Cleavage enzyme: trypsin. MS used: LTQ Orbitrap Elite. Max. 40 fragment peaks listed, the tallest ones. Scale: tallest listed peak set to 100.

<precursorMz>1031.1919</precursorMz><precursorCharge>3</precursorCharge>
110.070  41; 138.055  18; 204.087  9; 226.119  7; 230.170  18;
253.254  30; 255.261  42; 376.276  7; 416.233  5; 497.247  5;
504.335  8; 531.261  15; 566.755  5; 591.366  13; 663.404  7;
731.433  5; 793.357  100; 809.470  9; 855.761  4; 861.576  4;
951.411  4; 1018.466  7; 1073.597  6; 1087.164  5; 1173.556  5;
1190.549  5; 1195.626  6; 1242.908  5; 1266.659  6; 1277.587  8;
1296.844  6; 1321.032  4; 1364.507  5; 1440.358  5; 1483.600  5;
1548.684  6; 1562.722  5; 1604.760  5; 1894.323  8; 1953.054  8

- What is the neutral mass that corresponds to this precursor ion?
  It is 3090.554 Da, since (m/z − 1.00728) × 3 gives that value.

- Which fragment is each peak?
  376.276 = y1, 504.335 = y2, 591.366 = y3, 809.470 = y5, 1195.626 = y9, 1266.659 = y10, 416.233 = b2, 531.261 = b3, 793.357 = b5, 1018.466 = b7, 1190.549 = b9, 1277.587 = b10, 226.119 = internal-PQ, 110.070 = immonium H, 230.170 = cleaved tag

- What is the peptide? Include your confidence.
  [TMT6plex]-ADDFDPQTASHIGLQAGSNQFASQK[TMT6plex] (0.99)